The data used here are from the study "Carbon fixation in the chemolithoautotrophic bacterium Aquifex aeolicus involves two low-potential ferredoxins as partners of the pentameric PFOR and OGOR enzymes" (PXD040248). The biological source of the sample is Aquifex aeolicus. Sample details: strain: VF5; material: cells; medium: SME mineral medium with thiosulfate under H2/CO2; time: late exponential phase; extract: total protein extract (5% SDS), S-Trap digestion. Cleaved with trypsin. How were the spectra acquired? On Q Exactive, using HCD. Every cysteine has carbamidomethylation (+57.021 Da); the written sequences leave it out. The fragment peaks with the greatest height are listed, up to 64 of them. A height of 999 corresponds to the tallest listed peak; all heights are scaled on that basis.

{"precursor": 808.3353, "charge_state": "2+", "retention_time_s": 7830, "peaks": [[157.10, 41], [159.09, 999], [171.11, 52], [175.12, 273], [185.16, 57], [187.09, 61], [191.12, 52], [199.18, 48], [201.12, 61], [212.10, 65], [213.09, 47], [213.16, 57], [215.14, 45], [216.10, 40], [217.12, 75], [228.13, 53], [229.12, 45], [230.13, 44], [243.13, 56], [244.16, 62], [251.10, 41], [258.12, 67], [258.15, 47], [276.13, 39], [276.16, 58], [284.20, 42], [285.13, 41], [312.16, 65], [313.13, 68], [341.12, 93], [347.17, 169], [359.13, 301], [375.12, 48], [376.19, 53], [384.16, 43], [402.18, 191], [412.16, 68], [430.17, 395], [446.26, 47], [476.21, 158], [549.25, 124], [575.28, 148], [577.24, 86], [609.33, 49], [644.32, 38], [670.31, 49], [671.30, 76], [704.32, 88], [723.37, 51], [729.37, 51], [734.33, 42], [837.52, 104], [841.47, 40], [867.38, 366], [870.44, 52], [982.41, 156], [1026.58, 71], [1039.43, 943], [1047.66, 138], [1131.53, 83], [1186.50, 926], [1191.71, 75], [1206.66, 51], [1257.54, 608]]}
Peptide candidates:
1. N(+0.98)GWAFGDYEVEGDR | near certain
Monoisotopic mass: 1614.6587 Da
Precursor mass error: -1.6 ppm
Matched intensity: 73%
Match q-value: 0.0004
Source protein: Glycogen phosphorylase (glgP, O66932)
Location: 610-623
Neutral mass: 1614.656 Da
Residues whose order the peaks leave open: N1-W3, G12-D13
Fragment matches:
159.09	imm(W)
1039.43	y9
1186.50	y10
1257.54	y11
430.17	b4
867.38	y7
359.13	b3
175.12	y1
402.18	a4
347.17	y3
476.21	y4
982.41	y8
575.28	y5
549.25	a5
341.12	b3-H2O
704.32	y6
577.24	b5
412.16	b4-H2O
258.12	int WA
201.12	int EV-CO
229.12	int EV
230.13	int WA-CO